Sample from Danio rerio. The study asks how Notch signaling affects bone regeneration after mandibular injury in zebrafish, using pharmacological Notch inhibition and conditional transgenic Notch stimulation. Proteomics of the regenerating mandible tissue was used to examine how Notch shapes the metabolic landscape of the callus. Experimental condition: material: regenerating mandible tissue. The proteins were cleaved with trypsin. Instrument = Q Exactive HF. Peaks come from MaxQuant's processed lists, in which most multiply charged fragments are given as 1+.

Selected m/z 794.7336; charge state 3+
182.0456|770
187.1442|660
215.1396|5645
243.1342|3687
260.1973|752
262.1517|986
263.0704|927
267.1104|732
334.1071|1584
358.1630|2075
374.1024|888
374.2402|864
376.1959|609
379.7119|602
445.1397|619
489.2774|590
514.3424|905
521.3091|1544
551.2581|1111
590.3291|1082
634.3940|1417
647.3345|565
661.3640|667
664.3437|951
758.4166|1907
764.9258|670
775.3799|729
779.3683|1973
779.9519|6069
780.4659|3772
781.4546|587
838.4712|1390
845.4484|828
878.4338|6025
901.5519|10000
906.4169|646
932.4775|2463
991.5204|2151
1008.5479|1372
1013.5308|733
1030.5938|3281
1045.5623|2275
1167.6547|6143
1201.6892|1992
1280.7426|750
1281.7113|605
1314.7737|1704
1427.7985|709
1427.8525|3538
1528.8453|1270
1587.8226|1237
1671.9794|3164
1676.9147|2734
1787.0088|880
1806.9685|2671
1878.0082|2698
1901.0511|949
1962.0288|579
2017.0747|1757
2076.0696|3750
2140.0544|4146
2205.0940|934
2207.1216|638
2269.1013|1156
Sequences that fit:
* IEDM(ox)AMFTFLHEPAVLFNLK (confidence 0.80)
* IEDMAM(ox)FTFLHEPAVLFNLK (confidence 0.20)
The peaks do not settle the modification site.
Observed mass: 2381.179 Da
Fragment matches for the first candidate:
m/z 215.1396: a2
m/z 243.1342: b2
m/z 260.1973: y2
m/z 263.0704: DM(ox) internal
m/z 267.1104: HE internal
m/z 334.1071: DM(ox)A internal
m/z 358.1630: b3
m/z 374.2402: y3
m/z 521.3091: y4
m/z 634.3940: y5
m/z 764.9258: y13^2+
m/z 838.4712: y14^2+
m/z 901.5519: y8
m/z 1030.5938: y9
m/z 1167.6547: y10
m/z 1280.7426: y11
m/z 1427.7985: y12
m/z 1528.8453: y13
m/z 1806.9685: y15
m/z 1878.0082: y16
m/z 2076.0696: y18-64
m/z 2140.0544: y18
m/z 2269.1013: y19